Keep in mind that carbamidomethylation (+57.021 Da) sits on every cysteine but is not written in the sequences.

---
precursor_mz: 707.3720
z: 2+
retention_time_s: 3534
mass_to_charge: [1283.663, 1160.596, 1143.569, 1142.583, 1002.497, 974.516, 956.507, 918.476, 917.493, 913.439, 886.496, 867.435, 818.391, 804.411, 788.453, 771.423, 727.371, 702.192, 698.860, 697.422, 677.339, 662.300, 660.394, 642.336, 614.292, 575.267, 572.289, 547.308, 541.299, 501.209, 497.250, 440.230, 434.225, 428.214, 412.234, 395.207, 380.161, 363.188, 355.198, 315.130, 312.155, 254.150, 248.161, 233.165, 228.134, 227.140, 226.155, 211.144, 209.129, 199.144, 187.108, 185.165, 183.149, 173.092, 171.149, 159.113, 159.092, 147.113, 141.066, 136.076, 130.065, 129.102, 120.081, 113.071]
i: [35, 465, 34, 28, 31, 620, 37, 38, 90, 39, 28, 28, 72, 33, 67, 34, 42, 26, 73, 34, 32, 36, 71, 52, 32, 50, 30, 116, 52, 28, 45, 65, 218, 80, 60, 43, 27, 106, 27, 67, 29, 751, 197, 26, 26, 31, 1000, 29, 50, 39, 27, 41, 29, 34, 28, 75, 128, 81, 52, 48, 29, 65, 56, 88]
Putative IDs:
- [Delta:H(2)C(2)]-NLWGEQLIADTK - 85%
- another sequence or form - 15%
Modifications: an acetaldehyde adduct on the N-terminus; Explained intensity: 78%; Bond coverage: 11 of 11; Protein: Sll0837 protein (sll0837, P73762); Protein positions: 261-272; Organism: Synechocystis sp.; Neutral mass: 1412.729 Da; Residues the ladder does not order: none
Ion assignments: 113.071: a1, 129.102: y1-H2O, 141.066: b1, 147.113: y1, 159.092: W immonium, 226.155: a2, 248.161: y2, 254.150: b2, 315.130: GEQ internal, 363.188: y3, 412.234: a3, 428.214: GEQL internal, 434.225: y4, 440.230: b3, 497.250: b4, 501.209: WGEQ internal, 547.308: y5, 572.289: y10-NH3 2+, 660.394: y6, 698.860: precursor-NH3 2+, 771.423: y7-NH3, 788.453: y7, 867.435: b7, 917.493: y8, 956.507: y9-H2O, 974.516: y9, 1142.583: y10-H2O, 1143.569: y10-NH3, 1160.596: y10

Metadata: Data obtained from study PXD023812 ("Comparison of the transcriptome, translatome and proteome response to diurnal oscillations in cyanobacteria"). The sample derives from Synechocystis sp. PCC 6803 substr. GT-I. Conditions of this sample: strain: PCC 6803 substrain GT-I; material: cells; medium: BG-11; setting: turbidostat photobioreactor, artificial day-night light regime, 7% CO2. Proteins were cut into peptides with trypsin. Spectra were recorded on Q Exactive HF using HCD fragmentation.